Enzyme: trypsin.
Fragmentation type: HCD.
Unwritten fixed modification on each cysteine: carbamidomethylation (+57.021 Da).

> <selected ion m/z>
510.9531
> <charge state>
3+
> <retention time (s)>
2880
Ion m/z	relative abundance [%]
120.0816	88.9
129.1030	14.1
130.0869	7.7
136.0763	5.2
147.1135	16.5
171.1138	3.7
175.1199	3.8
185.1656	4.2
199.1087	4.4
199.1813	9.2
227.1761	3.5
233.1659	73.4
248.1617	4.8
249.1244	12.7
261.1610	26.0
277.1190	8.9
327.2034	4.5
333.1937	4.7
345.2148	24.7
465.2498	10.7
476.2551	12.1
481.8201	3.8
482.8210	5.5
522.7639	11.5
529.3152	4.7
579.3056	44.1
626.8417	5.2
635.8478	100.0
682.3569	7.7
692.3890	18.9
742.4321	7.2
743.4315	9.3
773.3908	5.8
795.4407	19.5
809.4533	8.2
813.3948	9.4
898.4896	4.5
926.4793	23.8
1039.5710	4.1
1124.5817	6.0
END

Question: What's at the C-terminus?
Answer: Lysine (K).

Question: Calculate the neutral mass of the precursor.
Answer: The m/z less the proton mass (1.00728), all multiplied by 3, is 1529.837 Da.

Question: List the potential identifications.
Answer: FLILDRPAEMPTK
Reliability: confident, 99%

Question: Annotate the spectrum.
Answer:
* 120.08 = imm(F)
* 129.10 = y1-H2O
* 130.09 = y1-NH3
* 147.11 = y1
* 171.11 = internal PT-CO
* 199.11 = internal PT
* 199.18 = internal LI-CO
* 227.18 = internal LI
* 233.17 = a2
* 248.16 = y2
* 261.16 = b2
* 327.20 = y3-H2O
* 345.21 = y3
* 465.25 = y8++
* 476.26 = y4
* 522.76 = y9++
* 579.31 = y10++
* 626.84 = y11-H2O++
* 635.85 = y11++
* 692.39 = y12++
* 773.39 = y7

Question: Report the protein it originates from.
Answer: von Willebrand factor D and EGF domain-containing protein (VWDE, Q8N2E2), residues 66 to 78.

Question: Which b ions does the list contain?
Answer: b2.